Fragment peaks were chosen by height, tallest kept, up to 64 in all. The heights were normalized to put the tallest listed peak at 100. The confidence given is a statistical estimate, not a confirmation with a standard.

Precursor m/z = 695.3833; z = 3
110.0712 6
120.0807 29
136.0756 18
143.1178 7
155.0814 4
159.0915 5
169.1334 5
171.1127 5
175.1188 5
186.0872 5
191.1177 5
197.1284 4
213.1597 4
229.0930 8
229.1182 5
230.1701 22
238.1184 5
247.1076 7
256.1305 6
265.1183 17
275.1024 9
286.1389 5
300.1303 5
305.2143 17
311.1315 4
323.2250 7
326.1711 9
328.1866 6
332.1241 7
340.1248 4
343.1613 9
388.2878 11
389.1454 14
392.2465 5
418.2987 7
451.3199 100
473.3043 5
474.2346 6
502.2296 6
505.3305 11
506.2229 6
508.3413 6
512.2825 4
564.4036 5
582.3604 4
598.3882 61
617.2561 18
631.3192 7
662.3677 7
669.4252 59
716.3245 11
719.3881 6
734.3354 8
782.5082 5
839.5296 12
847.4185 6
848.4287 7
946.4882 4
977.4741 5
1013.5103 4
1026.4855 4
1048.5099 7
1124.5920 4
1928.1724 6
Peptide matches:
1. EYGGLDVLVNNAGIAFK[+304.2071]	firm
PTMs: a TMTpro tag on K17; Molecular formula: C89[13C]7H151N21[15N]2O28; Cleavages seen: 8 of 16; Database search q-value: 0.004; Organism: Mus musculus; Measured neutral mass: 2083.128 Da
Identified fragments: 451.3199 = y1, 598.3882 = y2, 669.4252 = y3, 782.5082 = y4, 839.5296 = y5, 734.3354 = b7, 847.4185 = b8, 946.4882 = b9, 275.1024 = b2-H2O, 332.1241 = b3-H2O, 389.1454 = b4-H2O, 502.2296 = b5-H2O, 617.2561 = b6-H2O, 716.3245 = b7-H2O, 265.1183 = a2, 143.1178 = GL-CO internal, 171.1127 = GL internal, 186.0872 = NA internal, 213.1597 = VL internal, 229.0930 = NN internal, 229.1182 = LD internal, 286.1389 = GLD internal, 300.1303 = NNA internal, 328.1866 = LDV internal, 343.1613 = GGLD internal, 120.0807 = imm F, 136.0756 = imm Y, 305.2143 = cleaved tag

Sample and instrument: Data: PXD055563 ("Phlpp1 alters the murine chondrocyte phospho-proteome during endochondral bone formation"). The biological material was derived from Mus musculus. Experimental condition: material: chondrocytes; extract: total protein (unenriched); fraction: 07. Enzyme: trypsin. MS/MS acquired on Orbitrap Fusion Lumos.